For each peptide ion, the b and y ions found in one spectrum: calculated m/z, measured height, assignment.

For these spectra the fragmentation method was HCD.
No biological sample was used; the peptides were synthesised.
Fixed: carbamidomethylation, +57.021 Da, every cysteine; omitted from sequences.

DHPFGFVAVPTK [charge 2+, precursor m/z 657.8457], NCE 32
[
147.113 : 823 "y1"
248.160 : 770 "y2"
253.093 : 10000 "b2"
345.213 : 4688 "y3"
350.146 : 349 "b3"
351.156 : 38 "b6(2+)"
400.690 : 60 "b7(2+)"
436.208 : 86 "b8(2+)"
444.282 : 469 "y4"
497.214 : 178 "b4"
515.319 : 423 "y5"
531.803 : 586 "y10(2+)"
554.236 : 181 "b5"
600.332 : 108 "y11(2+)"
614.387 : 234 "y6"
701.304 : 387 "b6"
761.456 : 120 "y7"
800.373 : 488 "b7"
818.477 : 588 "y8"
871.410 : 1002 "b8"
965.545 : 386 "y9"
970.478 : 629 "b9"
1062.598 : 2203 "y10"
]

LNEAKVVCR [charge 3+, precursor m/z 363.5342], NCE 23
[
175.119 : 530 "y1"
228.134 : 710 "b2"
331.194 : 551 "y5(2+)"
335.150 : 916 "y2"
357.177 : 427 "b3"
366.713 : 1547 "y6(2+)"
431.234 : 2935 "y7(2+)"
434.218 : 1549 "y3"
488.256 : 10000 "y8(2+)"
533.286 : 1825 "y4"
661.381 : 457 "y5"
732.419 : 562 "y6"
]

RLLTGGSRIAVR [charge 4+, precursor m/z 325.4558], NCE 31
[
175.119 : 3027 "y1"
270.192 : 6147 "b2"
274.187 : 569 "y2"
281.172 : 547 "b8(3+)"
307.708 : 215 "y5(2+)"
343.203 : 106 "b7(2+)"
345.224 : 1614 "y3"
351.224 : 928 "y6(2+)"
379.735 : 2625 "y7(2+)"
383.277 : 4106 "b3"
408.246 : 10000 "y8(2+)"
458.309 : 1503 "y4"
458.770 : 2788 "y9(2+)"
484.324 : 125 "b4"
515.312 : 99 "y10(2+)"
]

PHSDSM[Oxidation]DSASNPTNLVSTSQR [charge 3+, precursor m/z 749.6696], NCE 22
[
175.119 : 681 "y1"
390.210 : 1251 "y3"
437.156 : 639 "b8(2+)"
472.674 : 670 "b9(2+)"
491.257 : 1688 "y4"
516.190 : 1122 "b10(2+)"
551.796 : 7925 "y10(2+)"
573.212 : 2683 "b11(2+)"
578.289 : 10000 "y5"
608.818 : 1211 "y11(2+)"
621.738 : 413 "b12(2+)"
672.262 : 1381 "b13(2+)"
677.358 : 8579 "y6"
729.284 : 3621 "b14(2+)"
785.826 : 8501 "b15(2+)"
790.442 : 2419 "y7"
835.360 : 1849 "b16(2+)"
878.876 : 956 "b17(2+)"
904.485 : 3950 "y8"
944.341 : 1124 "b9"
1005.532 : 1053 "y9"
1031.373 : 1224 "b10"
1102.585 : 3489 "y10"
1145.416 : 3647 "b11"
]

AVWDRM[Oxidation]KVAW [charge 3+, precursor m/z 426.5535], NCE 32
[
171.113 : 3411 "b2"
205.097 : 10000 "y1"
276.134 : 7017 "y2"
375.203 : 260 "y3"
403.721 : 847 "y6(2+)"
452.229 : 3816 "b7(2+)"
461.234 : 2014 "y7(2+)"
501.763 : 533 "b8(2+)"
503.298 : 390 "y4"
554.274 : 6592 "y8(2+)"
603.808 : 812 "y9(2+)"
806.434 : 457 "y6"
903.451 : 1582 "b7"
921.461 : 1149 "y7"
]

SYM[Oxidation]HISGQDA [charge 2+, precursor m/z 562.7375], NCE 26
[
205.082 : 10000 "y2"
251.103 : 2191 "b2"
333.140 : 639 "y3"
368.160 : 289 "b6(2+)"
390.162 : 665 "y4"
396.671 : 728 "b7(2+)"
398.138 : 324 "b3"
460.700 : 2786 "b8(2+)"
477.194 : 945 "y5"
518.214 : 9414 "b9(2+)"
519.221 : 307 "y9(2+)"
535.197 : 2649 "b4"
590.278 : 340 "y6"
648.281 : 6011 "b5"
727.337 : 468 "y7"
735.313 : 5684 "b6"
792.334 : 2140 "b7"
874.372 : 2056 "y8"
920.393 : 8740 "b8"
1035.420 : 1715 "b9"
]